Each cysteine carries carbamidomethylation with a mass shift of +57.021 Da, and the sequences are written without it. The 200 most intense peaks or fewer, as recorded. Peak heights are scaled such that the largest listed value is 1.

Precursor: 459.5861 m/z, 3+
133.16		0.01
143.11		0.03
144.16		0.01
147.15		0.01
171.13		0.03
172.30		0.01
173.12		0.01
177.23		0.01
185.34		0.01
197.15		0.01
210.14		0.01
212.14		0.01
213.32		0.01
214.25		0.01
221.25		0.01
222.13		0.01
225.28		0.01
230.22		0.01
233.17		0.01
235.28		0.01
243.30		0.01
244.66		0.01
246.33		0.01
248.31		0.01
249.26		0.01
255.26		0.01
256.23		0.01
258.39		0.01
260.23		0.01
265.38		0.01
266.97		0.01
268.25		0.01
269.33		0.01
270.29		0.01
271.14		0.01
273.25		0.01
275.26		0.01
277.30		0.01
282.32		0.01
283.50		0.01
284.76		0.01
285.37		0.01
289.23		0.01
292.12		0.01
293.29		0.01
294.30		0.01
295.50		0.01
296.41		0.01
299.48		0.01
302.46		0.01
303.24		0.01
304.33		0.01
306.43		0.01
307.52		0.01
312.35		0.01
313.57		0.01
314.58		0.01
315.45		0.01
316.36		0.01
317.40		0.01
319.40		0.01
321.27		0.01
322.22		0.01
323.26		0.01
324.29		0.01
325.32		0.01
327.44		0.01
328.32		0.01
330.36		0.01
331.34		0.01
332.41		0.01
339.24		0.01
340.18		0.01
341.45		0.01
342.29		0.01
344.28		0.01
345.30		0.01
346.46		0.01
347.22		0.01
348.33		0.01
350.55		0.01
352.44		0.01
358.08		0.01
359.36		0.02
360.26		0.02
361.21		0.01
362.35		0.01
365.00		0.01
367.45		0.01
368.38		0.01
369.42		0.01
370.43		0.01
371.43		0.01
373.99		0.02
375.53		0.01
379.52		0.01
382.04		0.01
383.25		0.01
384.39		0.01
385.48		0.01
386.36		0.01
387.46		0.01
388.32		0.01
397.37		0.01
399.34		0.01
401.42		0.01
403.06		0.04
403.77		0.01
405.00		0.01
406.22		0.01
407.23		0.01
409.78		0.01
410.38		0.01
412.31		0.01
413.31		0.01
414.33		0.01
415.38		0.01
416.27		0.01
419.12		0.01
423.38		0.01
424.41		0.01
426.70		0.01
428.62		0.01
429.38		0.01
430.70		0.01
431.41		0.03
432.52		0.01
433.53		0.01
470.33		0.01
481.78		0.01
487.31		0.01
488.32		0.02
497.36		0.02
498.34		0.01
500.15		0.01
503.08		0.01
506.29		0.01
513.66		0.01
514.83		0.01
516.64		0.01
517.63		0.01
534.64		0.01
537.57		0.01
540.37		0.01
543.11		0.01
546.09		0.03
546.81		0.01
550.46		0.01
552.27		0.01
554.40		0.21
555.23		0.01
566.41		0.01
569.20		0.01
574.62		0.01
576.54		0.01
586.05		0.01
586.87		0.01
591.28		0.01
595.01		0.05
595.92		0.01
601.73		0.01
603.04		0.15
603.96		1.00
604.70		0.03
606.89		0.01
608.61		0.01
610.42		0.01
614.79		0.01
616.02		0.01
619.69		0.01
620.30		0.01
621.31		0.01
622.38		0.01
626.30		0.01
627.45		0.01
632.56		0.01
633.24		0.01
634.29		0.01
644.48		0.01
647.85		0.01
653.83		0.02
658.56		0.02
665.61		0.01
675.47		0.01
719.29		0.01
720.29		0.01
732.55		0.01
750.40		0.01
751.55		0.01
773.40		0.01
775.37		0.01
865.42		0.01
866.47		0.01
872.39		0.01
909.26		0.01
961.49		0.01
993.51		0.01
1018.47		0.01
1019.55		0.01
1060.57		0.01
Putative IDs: {"GLVNKDFDEIVK": "99%"}
Formula: C62H101N15O20 | Theoretical neutral mass: 1375.7347 Da | Error: +1.3 ppm | Intensity explained: 59% | Bonds covered: 2 of 11 | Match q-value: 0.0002
Annotated peaks:
143.11  a2
171.13  b2
403.06  y10+++
554.40  y9++
595.01  y10-H2O++
603.96  y10++

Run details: Sample species: Drosophila melanogaster. The protease used was trypsin. Fragmentation was carried out by CID, with LTQ Orbitrap Velos as the instrument. MS2 resolution: low (0.5 m/z tolerance).